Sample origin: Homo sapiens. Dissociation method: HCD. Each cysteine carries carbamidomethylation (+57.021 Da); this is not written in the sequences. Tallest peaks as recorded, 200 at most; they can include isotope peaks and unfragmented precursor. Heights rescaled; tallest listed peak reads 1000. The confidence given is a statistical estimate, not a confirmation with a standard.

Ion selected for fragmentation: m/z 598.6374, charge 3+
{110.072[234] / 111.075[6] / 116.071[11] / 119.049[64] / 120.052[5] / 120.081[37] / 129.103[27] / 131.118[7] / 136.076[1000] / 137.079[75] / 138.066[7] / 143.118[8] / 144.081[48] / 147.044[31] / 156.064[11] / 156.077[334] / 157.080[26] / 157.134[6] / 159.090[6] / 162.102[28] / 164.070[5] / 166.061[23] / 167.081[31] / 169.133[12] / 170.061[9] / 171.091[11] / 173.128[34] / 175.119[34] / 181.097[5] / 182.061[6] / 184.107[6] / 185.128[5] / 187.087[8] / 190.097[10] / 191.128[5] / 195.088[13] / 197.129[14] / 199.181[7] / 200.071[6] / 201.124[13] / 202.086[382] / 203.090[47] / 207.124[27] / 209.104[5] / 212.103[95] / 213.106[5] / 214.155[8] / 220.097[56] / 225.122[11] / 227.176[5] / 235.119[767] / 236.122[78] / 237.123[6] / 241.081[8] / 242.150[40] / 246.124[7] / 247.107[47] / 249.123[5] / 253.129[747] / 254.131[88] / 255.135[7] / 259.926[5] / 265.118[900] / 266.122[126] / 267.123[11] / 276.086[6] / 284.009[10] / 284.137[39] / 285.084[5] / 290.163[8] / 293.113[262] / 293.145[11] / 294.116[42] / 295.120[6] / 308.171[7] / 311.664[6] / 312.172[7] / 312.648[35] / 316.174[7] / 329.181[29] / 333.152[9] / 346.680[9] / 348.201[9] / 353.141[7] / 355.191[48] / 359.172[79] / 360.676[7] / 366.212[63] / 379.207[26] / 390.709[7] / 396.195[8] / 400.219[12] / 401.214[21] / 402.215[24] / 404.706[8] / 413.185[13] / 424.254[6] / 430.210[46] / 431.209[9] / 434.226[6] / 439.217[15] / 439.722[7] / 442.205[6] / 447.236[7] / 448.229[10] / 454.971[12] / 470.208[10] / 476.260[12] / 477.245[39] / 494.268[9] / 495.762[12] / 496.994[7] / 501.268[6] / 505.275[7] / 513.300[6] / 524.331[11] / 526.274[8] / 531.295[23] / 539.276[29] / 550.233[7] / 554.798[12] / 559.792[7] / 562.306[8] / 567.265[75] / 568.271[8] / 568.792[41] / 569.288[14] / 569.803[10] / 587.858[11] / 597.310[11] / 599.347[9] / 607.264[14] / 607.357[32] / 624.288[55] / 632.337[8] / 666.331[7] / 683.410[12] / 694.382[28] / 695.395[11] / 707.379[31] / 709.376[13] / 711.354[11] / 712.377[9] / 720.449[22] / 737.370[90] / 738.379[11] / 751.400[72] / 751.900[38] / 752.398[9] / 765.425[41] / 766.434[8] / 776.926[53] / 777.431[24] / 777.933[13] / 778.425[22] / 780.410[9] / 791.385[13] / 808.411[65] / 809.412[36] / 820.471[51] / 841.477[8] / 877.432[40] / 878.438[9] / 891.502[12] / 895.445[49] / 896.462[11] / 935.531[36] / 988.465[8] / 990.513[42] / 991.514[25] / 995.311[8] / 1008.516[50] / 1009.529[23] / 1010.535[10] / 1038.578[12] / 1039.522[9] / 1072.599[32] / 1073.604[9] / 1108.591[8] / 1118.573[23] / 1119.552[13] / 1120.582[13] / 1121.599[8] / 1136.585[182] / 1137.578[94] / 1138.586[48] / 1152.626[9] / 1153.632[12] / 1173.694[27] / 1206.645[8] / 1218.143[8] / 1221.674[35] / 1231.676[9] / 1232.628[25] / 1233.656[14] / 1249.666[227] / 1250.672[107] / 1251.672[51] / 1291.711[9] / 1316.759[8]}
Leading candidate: YEPNFAHGLASLQIPH
Certainty: 99%
Elemental formula: C83H120N22O23
Calculated monoisotopic mass: 1792.8897 Da
Bond coverage: 10 of 15
Identified fragments: 110.072: immonium H; 111.075: immonium H isotope; 120.081: immonium F; 136.076: immonium Y; 137.079: immonium Y isotope; 138.066: y1-18; 156.077: y1; 157.080: y1 isotope; 157.134: internal LA-28; 173.128: internal SL-28; 184.107: internal PN-28; 185.128: internal LA; 195.088: internal HG; 201.124: internal SL; 209.104: internal AH; 212.103: internal PN; 213.106: internal PN isotope; 214.155: internal LQ-28; 235.119: y2-18; 236.122: y2-18 isotope; 237.123: y2-18 2nd isotope; 242.150: internal LQ; 253.129: y2; 254.131: y2 isotope; 255.135: y2 2nd isotope; 265.118: a2; 266.122: a2 isotope; 267.123: a2 2nd isotope; 293.113: b2; 294.116: b2 isotope; 295.120: b2 2nd isotope; 308.171: internal HGL; 329.181: internal SLQ; 348.201: y3-18; 359.172: internal PNF; 366.212: y3; 379.207: internal AHGL; 400.219: internal ASLQ; 430.210: internal PNFA; 476.260: y4-18; 477.245: y4-17; 494.268: y4; 501.268: y14^3; 567.265: internal PNFAH; 568.271: internal PNFAH isotope; 607.357: y5; 624.288: internal PNFAHG; 694.382: y6; 751.400: y14^2; 751.900: y14^2 isotope; 752.398: y14^2 2nd isotope; 765.425: y7; 766.434: y7 isotope; 935.531: y9; 1072.599: y10; 1073.604: y10 isotope